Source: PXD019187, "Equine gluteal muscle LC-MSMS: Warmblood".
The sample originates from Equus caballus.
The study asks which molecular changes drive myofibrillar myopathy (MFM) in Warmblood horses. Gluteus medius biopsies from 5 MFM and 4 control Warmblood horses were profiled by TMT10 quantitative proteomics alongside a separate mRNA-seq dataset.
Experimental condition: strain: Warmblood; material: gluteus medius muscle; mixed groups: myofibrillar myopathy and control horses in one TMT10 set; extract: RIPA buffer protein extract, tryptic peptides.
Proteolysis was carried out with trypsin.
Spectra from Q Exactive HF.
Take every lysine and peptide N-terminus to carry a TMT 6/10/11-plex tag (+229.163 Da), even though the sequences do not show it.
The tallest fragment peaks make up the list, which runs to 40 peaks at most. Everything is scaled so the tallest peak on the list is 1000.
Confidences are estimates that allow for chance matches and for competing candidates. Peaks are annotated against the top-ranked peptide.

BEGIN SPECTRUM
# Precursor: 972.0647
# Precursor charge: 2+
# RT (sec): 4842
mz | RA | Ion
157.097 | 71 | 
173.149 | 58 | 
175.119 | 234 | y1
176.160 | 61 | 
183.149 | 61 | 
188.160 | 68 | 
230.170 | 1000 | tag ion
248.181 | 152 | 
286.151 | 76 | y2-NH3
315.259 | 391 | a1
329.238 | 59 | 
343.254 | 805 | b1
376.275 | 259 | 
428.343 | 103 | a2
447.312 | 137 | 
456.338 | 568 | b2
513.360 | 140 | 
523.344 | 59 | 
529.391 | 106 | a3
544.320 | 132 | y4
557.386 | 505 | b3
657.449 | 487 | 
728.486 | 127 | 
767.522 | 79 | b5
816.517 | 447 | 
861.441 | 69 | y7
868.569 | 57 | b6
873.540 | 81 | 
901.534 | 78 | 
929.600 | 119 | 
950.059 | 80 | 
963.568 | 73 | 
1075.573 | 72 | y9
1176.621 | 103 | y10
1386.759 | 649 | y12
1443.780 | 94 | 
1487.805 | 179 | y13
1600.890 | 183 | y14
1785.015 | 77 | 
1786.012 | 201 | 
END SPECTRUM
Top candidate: LLTPITTLTSEQIQR - 99%
PTMs: only the fixed ones; Elemental formula: C83[13C]4H152N21[15N]O27; Calculated mass: 1942.1302 Da; Precursor mass error: -7.9 ppm; Matched intensity: 64%; Bond coverage: 8 of 14; Taxon: Equus caballus; Measured neutral mass: 1942.115 Da; Residues whose order the peaks leave open: P4-I5, T7-L8, T9-E11, Q12-Q14